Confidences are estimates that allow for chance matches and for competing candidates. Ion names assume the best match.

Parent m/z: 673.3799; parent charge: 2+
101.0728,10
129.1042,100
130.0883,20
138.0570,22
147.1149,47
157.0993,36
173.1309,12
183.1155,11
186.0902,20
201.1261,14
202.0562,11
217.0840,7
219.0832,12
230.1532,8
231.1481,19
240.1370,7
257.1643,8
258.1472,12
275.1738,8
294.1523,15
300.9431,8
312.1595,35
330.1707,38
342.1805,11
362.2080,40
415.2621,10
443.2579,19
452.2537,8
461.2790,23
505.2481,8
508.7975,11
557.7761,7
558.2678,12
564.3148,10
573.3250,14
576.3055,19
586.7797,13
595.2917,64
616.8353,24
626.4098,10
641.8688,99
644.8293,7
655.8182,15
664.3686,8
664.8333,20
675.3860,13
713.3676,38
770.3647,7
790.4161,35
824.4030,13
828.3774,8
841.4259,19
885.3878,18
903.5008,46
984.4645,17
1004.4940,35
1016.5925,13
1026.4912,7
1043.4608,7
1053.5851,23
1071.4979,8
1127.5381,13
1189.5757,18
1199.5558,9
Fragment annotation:
- y1-H2O, 129.10
- y1-NH3, 130.09
- y1, 147.11
- a2, 173.13
- b2-H2O, 183.12
- b2, 201.13
- b3-H2O, 312.16
- b3, 330.17
- a4, 415.26
- b4, 443.26
- y8++, 452.25
- y9++, 508.80
- y10-H2O++, 564.31
- y10++, 573.33
- y11++, 616.84
- prec-H2O++, 664.37
- y6, 675.39
- y7, 790.42
- y8, 903.50
- y9, 1016.59
First choice: LSEIIDNKNTAK - secure
Modifications: none
Calculated mass: 1344.7249 Da
Error: +15.1 ppm
Intensity explained: 38%
Cleavages seen: 7 of 11
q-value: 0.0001
Protein: Transcription elongation factor GreA (greA, A0A2R8A0Z4)
Neutral mass: 1344.745 Da
Residues the ladder does not order: N7-A11

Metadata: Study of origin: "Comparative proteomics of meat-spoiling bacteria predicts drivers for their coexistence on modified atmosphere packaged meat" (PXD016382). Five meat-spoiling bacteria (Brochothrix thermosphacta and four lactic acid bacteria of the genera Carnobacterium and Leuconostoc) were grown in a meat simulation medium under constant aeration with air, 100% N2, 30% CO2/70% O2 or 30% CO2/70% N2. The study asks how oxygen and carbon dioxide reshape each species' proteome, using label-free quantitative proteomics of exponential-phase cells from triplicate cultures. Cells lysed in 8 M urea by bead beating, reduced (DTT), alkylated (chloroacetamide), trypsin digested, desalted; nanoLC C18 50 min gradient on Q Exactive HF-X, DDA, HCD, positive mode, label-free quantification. Conditions of this sample: material: bacterial cells; medium: meat simulation medium; time: exponential growth phase. Protease used: trypsin. Note that the data were acquired on Q Exactive HF-X with HCD fragmentation.